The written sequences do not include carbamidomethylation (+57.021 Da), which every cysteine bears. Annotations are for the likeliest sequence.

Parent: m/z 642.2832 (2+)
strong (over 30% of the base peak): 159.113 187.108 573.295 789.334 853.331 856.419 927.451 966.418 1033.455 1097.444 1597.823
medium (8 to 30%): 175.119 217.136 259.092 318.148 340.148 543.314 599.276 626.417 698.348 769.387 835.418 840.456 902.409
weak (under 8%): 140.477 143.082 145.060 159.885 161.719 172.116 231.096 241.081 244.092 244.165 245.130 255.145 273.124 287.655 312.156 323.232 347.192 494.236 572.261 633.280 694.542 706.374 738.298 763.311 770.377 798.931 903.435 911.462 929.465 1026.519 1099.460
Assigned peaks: 159.11 -> a2, 175.12 -> y1, 187.11 -> b2, 318.15 -> b3, 494.24 -> y4, 633.28 -> precursor-H2O++, 738.30 -> y6, 789.33 -> y7-CH4SO, 853.33 -> y7, 966.42 -> y8, 1033.46 -> y9-CH4SO, 1097.44 -> y9
Sequence: SVMIDEDM(ox)TAR
Conf.: 99%
Not ruled out: none close
Elemental formula: C50H86N14O21S2
Calculated monoisotopic mass: 1282.5533 Da
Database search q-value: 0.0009
Species: Homo sapiens
Measured neutral mass: 1282.552 Da

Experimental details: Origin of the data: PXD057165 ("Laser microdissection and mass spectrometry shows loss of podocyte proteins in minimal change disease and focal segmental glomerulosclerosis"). The origin of the sample is Homo sapiens. Cleavage enzyme: trypsin. These spectra were measured on Q Exactive.